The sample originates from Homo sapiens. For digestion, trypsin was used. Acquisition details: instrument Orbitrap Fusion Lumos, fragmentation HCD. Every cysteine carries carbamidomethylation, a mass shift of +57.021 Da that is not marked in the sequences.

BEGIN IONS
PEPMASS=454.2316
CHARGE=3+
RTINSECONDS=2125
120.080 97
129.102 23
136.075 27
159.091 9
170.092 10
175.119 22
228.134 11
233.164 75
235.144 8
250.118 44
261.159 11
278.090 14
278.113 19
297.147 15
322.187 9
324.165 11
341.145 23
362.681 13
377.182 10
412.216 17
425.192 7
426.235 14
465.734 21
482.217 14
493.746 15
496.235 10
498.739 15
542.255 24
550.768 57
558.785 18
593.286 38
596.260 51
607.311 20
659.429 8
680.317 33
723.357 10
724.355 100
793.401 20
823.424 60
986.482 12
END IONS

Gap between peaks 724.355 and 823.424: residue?
gap=99.069; residue=valine (V); residue mass=99.068

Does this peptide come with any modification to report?
No, there is none to report.

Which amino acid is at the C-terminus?
The residue is arginine (R).

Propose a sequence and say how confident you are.
FINYVKNCFR, 0.99

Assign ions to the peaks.
y(1) at 175.12; y(2) at 322.19; y(3) at 482.22; y(4) at 596.26; y(5) at 724.36; y(5)++ at 362.68; y(6) at 823.42; y(6)++ at 412.22; y(7) at 986.48; y(7)++ at 493.75; y(8)++ at 550.77; y(9)++ at 607.31; b(2) at 261.16; y(8)-NH3++ at 542.26; a(2) at 233.16; IN internal at 228.13; NY-CO internal at 250.12; NY internal at 278.11; NYV internal at 377.18; F immonium at 120.08; Y immonium at 136.08

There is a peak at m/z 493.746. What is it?
m/z 493.746 is identified as y(7)++, representing the last 7 residues (YVKNCFR), charge 2+.

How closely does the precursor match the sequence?
m/z (calc) = 454.2325; error = -2.1 ppm.

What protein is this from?
Nucleophosmin (NPM1, P06748), residues 268 to 277.

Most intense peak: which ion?
You are looking at y(5) at m/z 724.355, which corresponds to the last 5 residues (KNCFR), charge 1+.